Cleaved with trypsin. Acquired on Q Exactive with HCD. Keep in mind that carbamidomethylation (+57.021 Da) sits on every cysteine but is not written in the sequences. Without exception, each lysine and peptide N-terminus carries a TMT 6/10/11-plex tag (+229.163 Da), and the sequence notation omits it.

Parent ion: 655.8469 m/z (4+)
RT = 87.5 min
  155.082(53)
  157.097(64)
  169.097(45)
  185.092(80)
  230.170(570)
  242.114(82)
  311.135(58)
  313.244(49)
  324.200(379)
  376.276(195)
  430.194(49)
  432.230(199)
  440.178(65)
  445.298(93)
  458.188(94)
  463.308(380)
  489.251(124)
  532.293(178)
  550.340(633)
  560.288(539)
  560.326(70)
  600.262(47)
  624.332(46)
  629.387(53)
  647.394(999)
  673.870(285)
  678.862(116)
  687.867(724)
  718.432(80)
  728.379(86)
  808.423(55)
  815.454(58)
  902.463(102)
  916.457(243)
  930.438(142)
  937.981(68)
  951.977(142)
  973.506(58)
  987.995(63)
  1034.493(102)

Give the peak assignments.
376.276 = y1 +K, 463.308 = y2 +S, 550.340 = y3 +S, 647.394 = y4 +P, 324.200 = y4²⁺, 718.432 = y5 +A, 432.230 = b2 +SD, 489.251 = b3 +G, 560.288 = b4 +A, 728.379 = b6 +PA, 930.438 = b8 +SD, 687.867 = b10²⁺ +SK, 808.423 = b13²⁺ +PGS, 916.457 = b15²⁺ +SE, 951.977 = b16²⁺ +A, 445.298 = y2-H2O, 629.387 = y4-H2O, 678.862 = b10-H2O²⁺, 532.293 = a4, 155.082 = int(PG), 157.097 = int(PS-CO), 169.097 = int(AP), 185.092 = int(PS), 242.114 = int(PGS), 458.188 = int(PASDS), 560.326 = int(DSK), 230.170 = whole tag

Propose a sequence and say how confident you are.
SDGAPASDSKPGSSEAAPSSK
Conf.: very strong, 99%
Other possibilities: n/a

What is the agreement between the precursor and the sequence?
m/z calculated: 655.8472. Resulting error: -0.4 ppm.